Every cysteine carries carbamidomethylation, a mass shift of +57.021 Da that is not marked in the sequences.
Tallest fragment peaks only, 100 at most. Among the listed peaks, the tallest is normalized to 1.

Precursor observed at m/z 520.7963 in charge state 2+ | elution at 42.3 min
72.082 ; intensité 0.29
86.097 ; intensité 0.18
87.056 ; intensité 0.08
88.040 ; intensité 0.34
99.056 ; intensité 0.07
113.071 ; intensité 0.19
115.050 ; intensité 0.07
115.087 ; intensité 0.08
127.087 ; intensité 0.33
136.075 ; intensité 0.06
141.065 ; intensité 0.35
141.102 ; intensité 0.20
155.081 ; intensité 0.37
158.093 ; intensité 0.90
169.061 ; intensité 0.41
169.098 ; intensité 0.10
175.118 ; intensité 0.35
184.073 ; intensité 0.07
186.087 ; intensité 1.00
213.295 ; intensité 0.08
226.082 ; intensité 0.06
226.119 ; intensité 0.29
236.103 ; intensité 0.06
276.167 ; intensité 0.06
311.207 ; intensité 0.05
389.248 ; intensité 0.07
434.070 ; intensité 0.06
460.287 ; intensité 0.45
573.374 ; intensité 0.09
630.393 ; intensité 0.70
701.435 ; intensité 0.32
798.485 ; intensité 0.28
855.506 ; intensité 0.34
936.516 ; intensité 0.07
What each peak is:
- immonium L/I, 86.097
- a1, 87.056
- internal-GP-CO, 127.087
- internal-PA-CO, 141.102
- internal-GP, 155.081
- a2, 158.093
- b2-NH3, 169.061
- internal-PA, 169.098
- y1, 175.118
- b2, 186.087
- b3-NH3, 226.082
- internal-AGP, 226.119
- y2, 276.167
- y3, 389.248
- y4, 460.287
- y5, 573.374
- y6, 630.393
- y7, 701.435
- y8, 798.485
- y9, 855.506
Candidate sequences:
1. NAGPAGIALTR (confidence 0.99)
Mods: none
Elemental formula: C44H77N15O14
Calculated monoisotopic mass: 1039.5774 Da
Precursor mass error: +0.6 ppm
Measured neutral mass: 1039.578 Da

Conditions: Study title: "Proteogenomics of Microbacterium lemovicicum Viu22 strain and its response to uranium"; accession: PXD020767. Taxonomy: Microbacterium sp. LEw-1055. Sample details: strain: Viu22. Digest: trypsin. Data were collected on Q Exactive HF.